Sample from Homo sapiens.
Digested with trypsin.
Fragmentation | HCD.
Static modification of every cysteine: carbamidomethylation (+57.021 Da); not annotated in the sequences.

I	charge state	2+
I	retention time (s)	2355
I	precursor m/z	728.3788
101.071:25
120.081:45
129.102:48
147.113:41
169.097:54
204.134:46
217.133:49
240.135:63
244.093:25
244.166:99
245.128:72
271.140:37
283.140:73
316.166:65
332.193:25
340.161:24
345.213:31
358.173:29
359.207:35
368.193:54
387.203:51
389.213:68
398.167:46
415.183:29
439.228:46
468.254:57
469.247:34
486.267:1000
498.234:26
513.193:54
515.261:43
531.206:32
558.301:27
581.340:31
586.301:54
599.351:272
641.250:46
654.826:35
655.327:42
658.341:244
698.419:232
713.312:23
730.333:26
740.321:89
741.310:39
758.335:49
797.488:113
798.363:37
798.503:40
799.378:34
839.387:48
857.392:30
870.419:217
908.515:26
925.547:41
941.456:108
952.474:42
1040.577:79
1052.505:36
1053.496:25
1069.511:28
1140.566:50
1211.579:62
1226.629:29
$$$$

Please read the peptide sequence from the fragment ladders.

The precursor has m/z 728.3788 and charge 2+, which gives a neutral mass of 1454.743 Da.

y ladder (C-terminus first), start = water + proton (19.018):
y1 147.113: +128.095 = K
y2 204.134: +57.021 = G
y3 332.193: +128.059 = Q
y4 389.213: +57.020 = G
y5 486.267: +97.054 = P
y6 599.351: +113.084 = L/I
y7 698.419: +99.068 = V
y8 797.488: +99.069 = V
y9 925.547: +128.059 = Q
y10 1040.577: +115.030 = D
y12 1226.629: +186.052 = perhaps A + D, or E + G (order unknown)
End of the y ladder to MH+: 229.12 = perhaps Q + T (order unknown)

With a proton (1.007) as the starting point, the b ladder from the N-terminus reads:
b(n) 531.206: +530.199 = residues left unassigned
b(n) 758.335: +227.129 = perhaps A + R, or L/I + N, or Q + V (order unknown)
b(n) 857.392: +99.057 = V

That gives {229.12}{186.052}DQVVLPGQGK; these steps do not settle the rest. Read L as L or I.

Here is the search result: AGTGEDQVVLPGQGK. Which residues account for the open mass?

- AGT: calculated 229.106, observed 229.12
- GE: calculated 186.064, observed 186.052
Calculated mass 1454.737 Da; observed 1454.743 Da.

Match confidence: 99%
Fragment assignments:
101.071 a2
129.102 y1-H2O
147.113 y1
204.134 y2
244.093 internal DQ
283.140 internal PGQ
332.193 y3
340.161 internal PGQG
389.213 y4
398.167 b5-H2O
486.267 y5
513.193 b6-H2O
531.206 b6
599.351 y6
641.250 b7-H2O
698.419 y7
730.333 a8
740.321 b8-H2O
741.310 b8-NH3
758.335 b8
797.488 y8
839.387 b9-H2O
857.392 b9
908.515 y9-NH3
925.547 y9
952.474 b10-H2O
1040.577 y10
1226.629 y12